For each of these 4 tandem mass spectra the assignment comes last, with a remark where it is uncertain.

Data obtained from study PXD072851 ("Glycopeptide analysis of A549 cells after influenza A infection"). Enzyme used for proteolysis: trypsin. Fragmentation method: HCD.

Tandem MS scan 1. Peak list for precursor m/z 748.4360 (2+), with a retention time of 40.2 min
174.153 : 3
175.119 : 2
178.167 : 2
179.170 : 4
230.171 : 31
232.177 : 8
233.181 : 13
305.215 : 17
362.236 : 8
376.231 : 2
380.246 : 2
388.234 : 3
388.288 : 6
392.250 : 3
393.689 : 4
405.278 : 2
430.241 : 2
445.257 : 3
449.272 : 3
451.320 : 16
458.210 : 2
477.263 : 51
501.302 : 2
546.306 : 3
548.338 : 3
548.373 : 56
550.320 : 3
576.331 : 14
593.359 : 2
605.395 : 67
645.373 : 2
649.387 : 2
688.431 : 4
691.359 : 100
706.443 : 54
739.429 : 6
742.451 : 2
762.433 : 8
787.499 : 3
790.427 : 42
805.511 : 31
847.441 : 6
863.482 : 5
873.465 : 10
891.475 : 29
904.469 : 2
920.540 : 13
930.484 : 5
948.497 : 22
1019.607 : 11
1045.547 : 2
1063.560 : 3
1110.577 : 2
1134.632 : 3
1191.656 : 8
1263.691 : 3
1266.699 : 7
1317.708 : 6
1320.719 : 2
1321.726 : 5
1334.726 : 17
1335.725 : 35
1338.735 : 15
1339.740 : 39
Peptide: (tmtpro)-GDVDVTGPK(tmtpro), 99%
Precursor error: +2.4 ppm; From protein: Neuroblast differentiation-associated protein AHNAK (AHNAK, Q09666); Organism: Homo sapiens; Order taken from the database: none
Ions assigned: 305.215 is intact tag | 362.236 is b1 | 449.272 is a2 | 451.320 is y1 | 477.263 is b2 | 501.302 is y7-H2O++ | 548.338 is a3 | 548.373 is y2 | 576.331 is b3 | 605.395 is y3 | 688.431 is y4-H2O | 691.359 is b4 | 706.443 is y4 | 739.429 is p-H2O++ | 762.433 is a5 | 787.499 is y5-H2O | 790.427 is b5 | 805.511 is y5 | 863.482 is a6 | 873.465 is b6-H2O | 891.475 is b6 | 920.540 is y6 | 930.484 is b7-H2O | 948.497 is b7 | 1019.607 is y7 | 1045.547 is b8 | 1134.632 is y8

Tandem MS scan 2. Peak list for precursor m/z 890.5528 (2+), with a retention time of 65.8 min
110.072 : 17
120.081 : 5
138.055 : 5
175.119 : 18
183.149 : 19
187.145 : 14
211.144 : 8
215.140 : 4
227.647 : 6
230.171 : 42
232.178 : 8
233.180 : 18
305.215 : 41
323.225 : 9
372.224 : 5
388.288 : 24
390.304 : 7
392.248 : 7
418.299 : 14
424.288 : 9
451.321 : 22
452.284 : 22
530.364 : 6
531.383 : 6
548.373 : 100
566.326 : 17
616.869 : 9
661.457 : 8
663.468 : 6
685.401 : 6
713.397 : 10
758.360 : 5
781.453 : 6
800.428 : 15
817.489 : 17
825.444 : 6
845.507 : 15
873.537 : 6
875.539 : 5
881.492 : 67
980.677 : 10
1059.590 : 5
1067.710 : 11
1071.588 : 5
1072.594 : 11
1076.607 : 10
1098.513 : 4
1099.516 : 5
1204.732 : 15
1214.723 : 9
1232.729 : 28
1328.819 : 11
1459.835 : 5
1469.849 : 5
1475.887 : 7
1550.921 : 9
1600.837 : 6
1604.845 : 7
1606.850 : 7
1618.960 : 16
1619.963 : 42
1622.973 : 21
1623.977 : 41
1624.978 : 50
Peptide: (tmtpro)-FNFSK(tmtpro)PK(tmtpro), 99%
Precursor error: +2.6 ppm; From protein: Neuroblast differentiation-associated protein AHNAK (AHNAK, Q09666); Organism: Homo sapiens; Order taken from the database: none
Ions assigned: 120.081 is F immonium | 305.215 is intact tag | 424.288 is a1 | 451.321 is y1 | 452.284 is b1 | 530.364 is y2-H2O | 548.373 is y2 | 566.326 is b2 | 616.869 is b5++ | 685.401 is a3 | 713.397 is b3 | 781.453 is internal NFSK(tmtpro) | 800.428 is b4 | 980.677 is y3 | 1067.710 is y4 | 1204.732 is a5 | 1214.723 is b5-H2O | 1232.729 is b5 | 1328.819 is y6

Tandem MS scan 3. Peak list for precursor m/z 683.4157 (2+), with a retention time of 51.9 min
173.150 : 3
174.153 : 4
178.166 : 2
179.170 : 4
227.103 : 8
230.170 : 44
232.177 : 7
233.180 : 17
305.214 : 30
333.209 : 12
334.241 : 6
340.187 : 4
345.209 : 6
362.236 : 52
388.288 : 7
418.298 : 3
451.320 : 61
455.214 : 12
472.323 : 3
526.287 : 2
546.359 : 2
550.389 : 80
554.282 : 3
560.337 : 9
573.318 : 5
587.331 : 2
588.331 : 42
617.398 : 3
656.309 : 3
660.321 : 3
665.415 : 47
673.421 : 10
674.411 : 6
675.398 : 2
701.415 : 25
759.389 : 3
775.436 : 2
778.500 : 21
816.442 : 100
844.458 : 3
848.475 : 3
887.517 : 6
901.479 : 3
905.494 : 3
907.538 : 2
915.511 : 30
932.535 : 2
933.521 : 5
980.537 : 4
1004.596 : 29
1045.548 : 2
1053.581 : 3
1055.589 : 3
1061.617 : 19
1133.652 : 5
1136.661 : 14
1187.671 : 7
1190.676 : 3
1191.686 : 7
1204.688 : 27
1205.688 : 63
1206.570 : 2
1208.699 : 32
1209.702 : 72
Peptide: (tmtpro)-GPEIDVK(tmtpro), 50% or (tmtpro)-GPELDVK(tmtpro), 50%
The I/L forms fit the peaks equally well.
Ions assigned for the first candidate: 227.103 is internal PE | 305.214 is intact tag | 334.241 is a1 | 340.187 is internal PEI | 362.236 is b1 | 451.320 is y1 | 455.214 is internal PEID | 550.389 is y2 | 554.282 is internal PEIDV | 560.337 is a3 | 588.331 is b3 | 665.415 is y3 | 673.421 is a4 | 674.411 is p-H2O++ | 701.415 is b4 | 778.500 is y4 | 816.442 is b5 | 887.517 is a6 | 907.538 is y5 | 915.511 is b6 | 1004.596 is y6

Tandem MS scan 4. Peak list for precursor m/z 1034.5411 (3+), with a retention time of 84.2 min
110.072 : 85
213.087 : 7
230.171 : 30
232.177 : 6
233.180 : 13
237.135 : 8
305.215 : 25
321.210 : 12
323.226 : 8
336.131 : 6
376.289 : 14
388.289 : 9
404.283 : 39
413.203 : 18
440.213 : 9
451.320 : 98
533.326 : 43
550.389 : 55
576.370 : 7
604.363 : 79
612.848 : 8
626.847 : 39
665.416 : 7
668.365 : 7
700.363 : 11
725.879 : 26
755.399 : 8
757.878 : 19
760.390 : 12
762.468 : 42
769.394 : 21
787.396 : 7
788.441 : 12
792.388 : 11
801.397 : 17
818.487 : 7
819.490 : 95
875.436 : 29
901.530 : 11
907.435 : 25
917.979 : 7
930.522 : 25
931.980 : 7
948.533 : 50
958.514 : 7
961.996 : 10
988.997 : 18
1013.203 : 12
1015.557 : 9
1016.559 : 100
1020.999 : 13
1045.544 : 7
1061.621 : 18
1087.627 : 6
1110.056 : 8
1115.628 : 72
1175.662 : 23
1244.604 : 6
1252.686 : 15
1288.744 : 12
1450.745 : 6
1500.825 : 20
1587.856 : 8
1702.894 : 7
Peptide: (tmtpro)-VEAPSLDVHM(ox)DSPDINIEGPDVK(tmtpro), 99%
Precursor error: +4.2 ppm; From protein: Neuroblast differentiation-associated protein AHNAK (AHNAK, Q09666); Organism: Homo sapiens; Order taken from the database: P4-S5, P13-D14
Ions assigned: 110.072 is H immonium | 213.087 is internal PD | 237.135 is internal VH | 305.215 is intact tag | 376.289 is a1 | 404.283 is b1 | 413.203 is internal PSLD | 440.213 is internal PDIN | 451.320 is y1 | 533.326 is b2 | 550.389 is y2 | 576.370 is a3 | 604.363 is b3 | 626.847 is b9++ | 665.416 is y3 | 700.363 is b10++ | 757.878 is b11++ | 762.468 is y4 | 788.441 is b5 | 792.388 is b12-H2O++ | 801.397 is b12++ | 819.490 is y5 | 901.530 is b6 | 907.435 is b14++ | 930.522 is y6-H2O | 948.533 is y6 | 1013.203 is p-CH4SO+++ | 1016.559 is b7 | 1020.999 is b16++ | 1061.621 is y7 | 1087.627 is a8 | 1115.628 is b8 | 1175.662 is y8 | 1252.686 is b9 | 1288.744 is y9 | 1450.745 is b11-CH4SO | 1500.825 is y11 | 1587.856 is y12 | 1702.894 is y13